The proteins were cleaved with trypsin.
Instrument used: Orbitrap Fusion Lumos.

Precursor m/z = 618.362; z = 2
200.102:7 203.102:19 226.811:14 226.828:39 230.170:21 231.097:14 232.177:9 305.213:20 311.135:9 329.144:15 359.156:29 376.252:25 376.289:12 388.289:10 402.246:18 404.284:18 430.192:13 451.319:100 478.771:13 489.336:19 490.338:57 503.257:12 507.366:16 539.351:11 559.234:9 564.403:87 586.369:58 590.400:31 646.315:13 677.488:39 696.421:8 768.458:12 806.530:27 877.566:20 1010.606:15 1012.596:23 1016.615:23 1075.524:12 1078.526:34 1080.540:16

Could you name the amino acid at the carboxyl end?
K (lysine).

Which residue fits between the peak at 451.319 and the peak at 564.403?
The step is 113.084; leucine or isoleucine (L/I) has residue mass 113.084 and matches it.

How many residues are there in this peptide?
8 amino acid residues.

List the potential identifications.
TEQAEIIK[TMTpro] (near certain, 99%)

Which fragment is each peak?
203.102 a2 | 231.097 b2 | 305.213 intact tag | 311.135 int. EQA-H2O | 329.144 int. EQA | 359.156 b3 | 430.192 b4 | 451.319 y1 | 559.234 b5 | 564.403 y2 | 677.488 y3 | 806.530 y4 | 877.566 y5

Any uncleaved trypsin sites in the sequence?
Zero.

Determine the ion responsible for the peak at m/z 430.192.
m/z 430.192 is labelled b4, which refers to the first 4 residues (TEQA), charge 1+.

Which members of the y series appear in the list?
y1, y2, y3, y4 and y5.

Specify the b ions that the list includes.
b2, b3, b4 and b5.